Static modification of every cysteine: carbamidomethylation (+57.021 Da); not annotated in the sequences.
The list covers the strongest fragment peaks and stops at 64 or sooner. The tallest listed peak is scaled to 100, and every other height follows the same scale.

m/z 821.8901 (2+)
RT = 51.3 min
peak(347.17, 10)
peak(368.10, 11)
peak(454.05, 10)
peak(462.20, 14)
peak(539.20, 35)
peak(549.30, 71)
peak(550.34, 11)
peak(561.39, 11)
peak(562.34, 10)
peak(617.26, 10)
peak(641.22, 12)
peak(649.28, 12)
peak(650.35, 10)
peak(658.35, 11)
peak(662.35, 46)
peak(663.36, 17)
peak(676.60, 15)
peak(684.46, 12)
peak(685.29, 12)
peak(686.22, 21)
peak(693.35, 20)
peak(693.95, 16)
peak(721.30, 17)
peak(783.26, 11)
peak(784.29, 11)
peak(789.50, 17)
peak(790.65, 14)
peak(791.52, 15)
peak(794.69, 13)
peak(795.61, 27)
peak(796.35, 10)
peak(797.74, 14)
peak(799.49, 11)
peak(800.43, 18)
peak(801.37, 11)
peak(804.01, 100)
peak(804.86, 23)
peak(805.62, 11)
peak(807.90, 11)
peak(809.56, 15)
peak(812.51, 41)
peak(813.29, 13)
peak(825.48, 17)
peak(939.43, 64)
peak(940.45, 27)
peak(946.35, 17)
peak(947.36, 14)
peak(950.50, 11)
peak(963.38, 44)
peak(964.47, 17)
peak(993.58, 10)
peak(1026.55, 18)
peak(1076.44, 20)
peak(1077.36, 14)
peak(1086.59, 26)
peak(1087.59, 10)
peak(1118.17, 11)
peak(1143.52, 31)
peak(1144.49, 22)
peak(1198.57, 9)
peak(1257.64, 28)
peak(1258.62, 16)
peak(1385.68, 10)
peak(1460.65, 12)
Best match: EQQNGFNYLSDTVK (prob. 0.99)
Modified residues: none; Molecular formula: C71H107N19O26; Calculated monoisotopic mass: 1641.7635 Da; Precursor error: +1.3 ppm; Matched intensity: 53%; Cleavages seen: 10 of 13; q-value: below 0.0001; Observed mass: 1641.766 Da; Residues whose order the peaks leave open: E1-Q2, T12-K14
Assignments: 347.17 = y3 | 368.10 = b3-H2O | 462.20 = y4 | 539.20 = b5-H2O | 549.30 = y5 | 550.34 = y5 M+1 | 662.35 = y6 | 663.36 = y6 M+1 | 686.22 = b6-H2O | 693.35 = y12 2+ | 800.43 = b7-H2O | 812.51 = parent-H2O 2+ | 825.48 = y7 | 939.43 = y8 | 940.45 = y8 M+1 | 963.38 = b8-H2O | 964.47 = b8-H2O M+1 | 1076.44 = b9-H2O | 1077.36 = b9-H2O M+1 | 1086.59 = y9 | 1087.59 = y9 M+1 | 1143.52 = y10 | 1144.49 = y10 M+1 | 1257.64 = y11 | 1258.62 = y11 M+1 | 1385.68 = y12

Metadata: The sample analysed here came from Mus musculus. The protein sample was treated with trypsin for digestion. The instrument in this experiment was Orbitrap Fusion Lumos; ions were fragmented by CID. Fragments were measured at unit resolution, so match them within 0.5 m/z.